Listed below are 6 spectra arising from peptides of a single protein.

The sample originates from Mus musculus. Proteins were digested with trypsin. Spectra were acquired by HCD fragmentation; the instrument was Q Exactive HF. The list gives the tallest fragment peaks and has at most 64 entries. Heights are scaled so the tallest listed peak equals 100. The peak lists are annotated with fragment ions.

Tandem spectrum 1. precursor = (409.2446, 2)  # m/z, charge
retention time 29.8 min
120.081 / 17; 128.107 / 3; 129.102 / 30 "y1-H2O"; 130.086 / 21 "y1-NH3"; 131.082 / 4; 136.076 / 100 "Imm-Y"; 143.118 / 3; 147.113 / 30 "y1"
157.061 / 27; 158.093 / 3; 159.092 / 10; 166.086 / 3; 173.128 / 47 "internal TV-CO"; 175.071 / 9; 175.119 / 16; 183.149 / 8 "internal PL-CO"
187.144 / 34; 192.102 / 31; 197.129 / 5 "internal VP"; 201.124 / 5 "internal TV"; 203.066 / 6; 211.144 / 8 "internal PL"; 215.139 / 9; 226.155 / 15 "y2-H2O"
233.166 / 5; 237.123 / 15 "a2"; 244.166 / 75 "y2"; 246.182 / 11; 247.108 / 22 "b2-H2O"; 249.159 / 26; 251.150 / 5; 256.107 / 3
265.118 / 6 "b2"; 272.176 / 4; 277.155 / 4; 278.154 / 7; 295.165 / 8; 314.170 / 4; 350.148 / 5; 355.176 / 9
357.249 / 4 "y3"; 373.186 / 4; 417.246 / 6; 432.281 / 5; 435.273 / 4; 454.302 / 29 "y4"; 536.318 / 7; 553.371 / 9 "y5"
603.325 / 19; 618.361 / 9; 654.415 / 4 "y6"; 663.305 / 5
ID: YTVPLPK (0.99)

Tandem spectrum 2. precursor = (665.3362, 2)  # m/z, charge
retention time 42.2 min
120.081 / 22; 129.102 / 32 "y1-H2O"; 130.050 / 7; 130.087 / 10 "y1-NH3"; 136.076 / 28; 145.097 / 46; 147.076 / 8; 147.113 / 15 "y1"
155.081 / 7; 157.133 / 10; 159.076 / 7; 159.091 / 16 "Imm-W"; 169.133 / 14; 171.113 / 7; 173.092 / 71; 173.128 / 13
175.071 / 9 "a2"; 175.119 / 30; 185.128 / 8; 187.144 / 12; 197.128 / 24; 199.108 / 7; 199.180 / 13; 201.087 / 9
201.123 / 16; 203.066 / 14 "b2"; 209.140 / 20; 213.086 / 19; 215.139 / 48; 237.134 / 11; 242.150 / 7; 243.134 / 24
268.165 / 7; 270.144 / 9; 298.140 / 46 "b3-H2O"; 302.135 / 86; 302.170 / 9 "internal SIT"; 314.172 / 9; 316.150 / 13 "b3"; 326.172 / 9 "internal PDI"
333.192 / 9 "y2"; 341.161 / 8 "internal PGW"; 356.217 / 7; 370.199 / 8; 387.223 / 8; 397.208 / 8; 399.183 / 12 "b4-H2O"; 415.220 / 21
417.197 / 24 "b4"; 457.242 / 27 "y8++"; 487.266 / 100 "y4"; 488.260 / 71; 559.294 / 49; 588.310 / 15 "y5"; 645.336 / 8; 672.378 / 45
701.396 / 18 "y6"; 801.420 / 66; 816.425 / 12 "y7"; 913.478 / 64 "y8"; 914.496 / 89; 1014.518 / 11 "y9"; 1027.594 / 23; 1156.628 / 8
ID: DSITPDITPGWK (0.99)

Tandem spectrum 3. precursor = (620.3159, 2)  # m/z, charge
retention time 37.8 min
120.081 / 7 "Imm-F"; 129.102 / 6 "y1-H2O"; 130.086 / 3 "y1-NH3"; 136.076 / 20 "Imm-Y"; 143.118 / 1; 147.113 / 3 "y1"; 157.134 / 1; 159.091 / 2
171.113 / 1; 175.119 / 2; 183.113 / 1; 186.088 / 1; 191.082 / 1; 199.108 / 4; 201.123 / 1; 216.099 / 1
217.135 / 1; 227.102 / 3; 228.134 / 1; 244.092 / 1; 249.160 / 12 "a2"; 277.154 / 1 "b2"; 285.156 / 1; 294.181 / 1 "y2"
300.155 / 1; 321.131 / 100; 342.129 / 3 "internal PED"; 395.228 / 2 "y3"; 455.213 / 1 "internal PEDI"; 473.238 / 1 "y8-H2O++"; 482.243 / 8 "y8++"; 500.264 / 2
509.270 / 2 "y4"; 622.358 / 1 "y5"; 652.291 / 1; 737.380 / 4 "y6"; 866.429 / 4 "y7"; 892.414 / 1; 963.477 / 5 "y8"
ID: LYPEDINTFK (0.99)

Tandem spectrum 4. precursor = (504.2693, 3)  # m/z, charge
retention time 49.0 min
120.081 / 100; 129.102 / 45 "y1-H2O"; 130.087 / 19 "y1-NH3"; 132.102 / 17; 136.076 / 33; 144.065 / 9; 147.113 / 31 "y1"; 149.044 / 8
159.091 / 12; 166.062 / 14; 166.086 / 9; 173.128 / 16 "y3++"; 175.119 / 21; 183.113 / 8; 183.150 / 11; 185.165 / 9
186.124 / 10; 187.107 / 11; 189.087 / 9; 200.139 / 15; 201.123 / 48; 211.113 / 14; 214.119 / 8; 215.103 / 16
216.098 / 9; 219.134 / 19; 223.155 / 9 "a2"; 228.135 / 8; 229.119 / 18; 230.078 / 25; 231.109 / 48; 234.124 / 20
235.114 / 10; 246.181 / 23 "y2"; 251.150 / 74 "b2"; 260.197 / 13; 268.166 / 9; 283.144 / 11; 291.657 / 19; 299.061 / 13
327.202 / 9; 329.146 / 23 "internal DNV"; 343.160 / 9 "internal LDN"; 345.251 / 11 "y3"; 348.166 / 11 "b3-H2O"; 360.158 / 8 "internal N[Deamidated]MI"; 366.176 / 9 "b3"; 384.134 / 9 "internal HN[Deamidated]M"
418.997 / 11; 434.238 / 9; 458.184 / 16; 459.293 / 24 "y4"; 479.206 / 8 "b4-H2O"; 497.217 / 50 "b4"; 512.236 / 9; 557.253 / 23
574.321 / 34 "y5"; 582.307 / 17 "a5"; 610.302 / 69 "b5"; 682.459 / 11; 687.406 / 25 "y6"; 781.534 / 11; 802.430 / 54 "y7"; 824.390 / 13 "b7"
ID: LHN[Deamidated]MIVDLDNVVK (0.99)

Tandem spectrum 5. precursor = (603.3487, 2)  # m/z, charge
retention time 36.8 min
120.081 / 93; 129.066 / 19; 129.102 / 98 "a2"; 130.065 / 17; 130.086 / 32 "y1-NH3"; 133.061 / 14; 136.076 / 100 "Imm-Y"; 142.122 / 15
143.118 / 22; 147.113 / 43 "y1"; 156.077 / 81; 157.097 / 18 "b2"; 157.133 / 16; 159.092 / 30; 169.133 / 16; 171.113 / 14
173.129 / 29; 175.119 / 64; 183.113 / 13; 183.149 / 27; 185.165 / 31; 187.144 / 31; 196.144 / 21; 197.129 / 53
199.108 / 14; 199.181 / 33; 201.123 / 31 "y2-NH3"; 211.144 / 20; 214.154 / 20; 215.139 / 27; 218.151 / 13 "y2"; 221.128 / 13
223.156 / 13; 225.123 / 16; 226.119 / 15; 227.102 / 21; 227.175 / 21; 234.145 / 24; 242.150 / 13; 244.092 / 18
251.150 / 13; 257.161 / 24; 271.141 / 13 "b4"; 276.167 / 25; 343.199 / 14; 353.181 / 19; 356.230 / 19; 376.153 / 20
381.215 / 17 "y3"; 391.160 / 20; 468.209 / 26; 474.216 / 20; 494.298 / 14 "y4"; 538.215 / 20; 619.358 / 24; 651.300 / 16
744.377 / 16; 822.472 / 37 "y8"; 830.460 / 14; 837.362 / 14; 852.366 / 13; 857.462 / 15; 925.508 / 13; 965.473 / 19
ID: VGGGIGGTILYAK (0.99)

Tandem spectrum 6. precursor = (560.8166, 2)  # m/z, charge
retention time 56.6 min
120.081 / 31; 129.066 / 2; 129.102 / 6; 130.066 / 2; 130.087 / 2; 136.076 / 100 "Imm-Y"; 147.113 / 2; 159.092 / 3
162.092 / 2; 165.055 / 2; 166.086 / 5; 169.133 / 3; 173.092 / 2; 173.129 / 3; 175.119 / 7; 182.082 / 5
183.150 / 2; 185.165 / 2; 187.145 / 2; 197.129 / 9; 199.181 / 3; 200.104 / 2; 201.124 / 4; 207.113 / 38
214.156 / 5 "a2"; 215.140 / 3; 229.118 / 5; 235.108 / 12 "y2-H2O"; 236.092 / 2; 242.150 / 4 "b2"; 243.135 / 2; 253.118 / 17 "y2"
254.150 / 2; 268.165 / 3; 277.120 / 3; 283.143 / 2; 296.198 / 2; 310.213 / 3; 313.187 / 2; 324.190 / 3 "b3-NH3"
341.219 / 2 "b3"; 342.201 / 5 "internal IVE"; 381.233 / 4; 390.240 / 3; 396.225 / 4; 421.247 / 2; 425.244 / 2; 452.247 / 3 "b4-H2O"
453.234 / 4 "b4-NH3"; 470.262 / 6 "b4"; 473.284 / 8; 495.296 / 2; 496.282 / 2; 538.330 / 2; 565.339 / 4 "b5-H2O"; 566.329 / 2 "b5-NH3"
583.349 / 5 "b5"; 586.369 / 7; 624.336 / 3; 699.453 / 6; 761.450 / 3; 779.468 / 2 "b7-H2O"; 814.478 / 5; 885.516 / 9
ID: QIVEILTAYA (0.99)

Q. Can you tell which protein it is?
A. MICOS complex subunit Mic60 (Immt, Q8CAQ8).

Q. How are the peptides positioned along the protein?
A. VGGGIGGTILYAK (54-66), YTVPLPK (95-101), LHNMIVDLDNVVK (330-342), DSITPDITPGWK (373-384), LYPEDINTFK (679-688), QIVEILTAYA (735-744).

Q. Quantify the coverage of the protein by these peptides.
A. 65 of 757 residues, which is 9%.